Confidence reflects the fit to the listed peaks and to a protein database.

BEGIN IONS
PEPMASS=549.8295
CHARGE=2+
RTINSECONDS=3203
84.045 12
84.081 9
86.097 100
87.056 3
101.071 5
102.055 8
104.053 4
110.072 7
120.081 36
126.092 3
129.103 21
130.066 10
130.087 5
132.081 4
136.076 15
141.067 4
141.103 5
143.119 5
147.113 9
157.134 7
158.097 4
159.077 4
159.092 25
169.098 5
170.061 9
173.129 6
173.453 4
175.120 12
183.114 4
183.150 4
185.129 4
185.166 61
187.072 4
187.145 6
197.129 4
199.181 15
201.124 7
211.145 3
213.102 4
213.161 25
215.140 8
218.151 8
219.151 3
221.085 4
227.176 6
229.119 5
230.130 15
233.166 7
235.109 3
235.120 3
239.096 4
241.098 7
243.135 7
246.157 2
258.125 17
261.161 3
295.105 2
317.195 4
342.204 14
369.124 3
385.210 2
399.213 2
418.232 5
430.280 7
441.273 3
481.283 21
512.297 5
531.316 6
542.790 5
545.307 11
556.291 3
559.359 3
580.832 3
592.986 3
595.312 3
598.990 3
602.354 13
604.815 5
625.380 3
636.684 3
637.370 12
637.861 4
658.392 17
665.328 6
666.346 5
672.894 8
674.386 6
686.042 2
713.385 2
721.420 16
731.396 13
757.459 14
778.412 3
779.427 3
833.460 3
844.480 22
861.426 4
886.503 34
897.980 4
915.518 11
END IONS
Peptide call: VIEVLDLAAR
P(correct): 0.99
Mods: none | Elemental formula: C49H87N13O15 | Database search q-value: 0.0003 | Order taken from the database: V1-I2
Interpreted peaks: 84.045 imm E-H2O | 86.097 imm L/I | 102.055 imm E | 175.120 y1 | 185.166 a2 | 213.161 b2 | 246.157 y2 | 317.195 y3 | 342.204 b3 | 430.280 y4 | 441.273 b4 | 545.307 y5 | 658.392 y6 | 757.459 y7 | 886.503 y8

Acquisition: Proteomic stable isotope probing was used to identify active members of mouse cecal microbiota that assimilate carbon from glucose. Cecal microbiota were incubated anaerobically in deoxygenated M9 medium with 100% U-13C glucose, and proteins were analysed by metaproteomics to measure 13C incorporation. Conditions of this sample: organism: mouse cecal microbiota; treatment: 100% U-13C glucose labelling; medium: deoxygenated M9 medium with 0.3 g/L sodium thioglycolate; setting: anaerobic incubation. Digestion: trypsin. Fragmentation by HCD; spectra measured on Orbitrap Fusion Lumos.